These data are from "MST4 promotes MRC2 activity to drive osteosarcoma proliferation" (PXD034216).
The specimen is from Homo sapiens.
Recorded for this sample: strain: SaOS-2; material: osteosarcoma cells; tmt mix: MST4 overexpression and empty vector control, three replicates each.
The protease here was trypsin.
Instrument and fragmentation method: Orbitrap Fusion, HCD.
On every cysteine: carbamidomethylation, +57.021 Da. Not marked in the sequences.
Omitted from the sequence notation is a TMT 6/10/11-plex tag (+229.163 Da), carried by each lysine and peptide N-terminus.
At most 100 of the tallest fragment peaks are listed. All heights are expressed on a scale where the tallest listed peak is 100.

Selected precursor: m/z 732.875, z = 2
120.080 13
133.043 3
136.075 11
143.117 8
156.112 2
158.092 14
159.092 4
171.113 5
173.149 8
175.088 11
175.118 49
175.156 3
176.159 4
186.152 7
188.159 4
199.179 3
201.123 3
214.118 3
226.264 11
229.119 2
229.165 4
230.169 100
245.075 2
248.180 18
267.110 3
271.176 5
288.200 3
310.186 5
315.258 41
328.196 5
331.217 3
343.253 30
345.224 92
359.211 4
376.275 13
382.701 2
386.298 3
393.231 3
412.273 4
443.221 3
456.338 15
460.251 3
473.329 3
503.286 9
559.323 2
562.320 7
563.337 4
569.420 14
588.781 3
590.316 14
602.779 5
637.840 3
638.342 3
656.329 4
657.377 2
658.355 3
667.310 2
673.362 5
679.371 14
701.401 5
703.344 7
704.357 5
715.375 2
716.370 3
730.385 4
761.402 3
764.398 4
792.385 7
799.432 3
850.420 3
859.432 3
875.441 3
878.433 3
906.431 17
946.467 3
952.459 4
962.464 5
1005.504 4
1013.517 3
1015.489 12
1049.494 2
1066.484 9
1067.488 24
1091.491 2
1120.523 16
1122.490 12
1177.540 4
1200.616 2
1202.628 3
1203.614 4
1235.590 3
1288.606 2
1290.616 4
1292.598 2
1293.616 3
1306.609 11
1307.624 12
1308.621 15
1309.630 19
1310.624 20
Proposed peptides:
1. ICSW(+15.99)NVDGLR [highly likely]
PTMs: oxidation on W4; Theoretical neutral mass: 1463.7394 Da; Explained intensity: 54%; Bonds covered: 9 of 9; Stretches of unproven order: none
Fragment annotation: intact tag at 230.169; y3 at 345.224; y1 at 175.118; a1 at 315.258; b1 at 343.253; b5 at 906.431; b7 at 1120.523; y1-NH3 at 158.092; b3 at 590.316; y9 at 1122.490; b2 at 503.286; internal-GL-CO at 143.117; a3 at 562.320; b4 at 792.385; y3-NH3 at 328.196; y8 at 962.464; y6 at 673.362; y2-NH3 at 271.176; internal-GL at 171.113; a4 at 764.398; b6 at 1005.504; imm(W) at 159.092; b9 at 1290.616; b8 at 1177.540; y6-NH3 at 656.329; imm(C(cam)) at 133.043; a5 at 878.433; y7 at 875.441; y4-NH3 at 443.221; internal-NV at 214.118; y4 at 460.251; y2 at 288.200; y5 at 559.323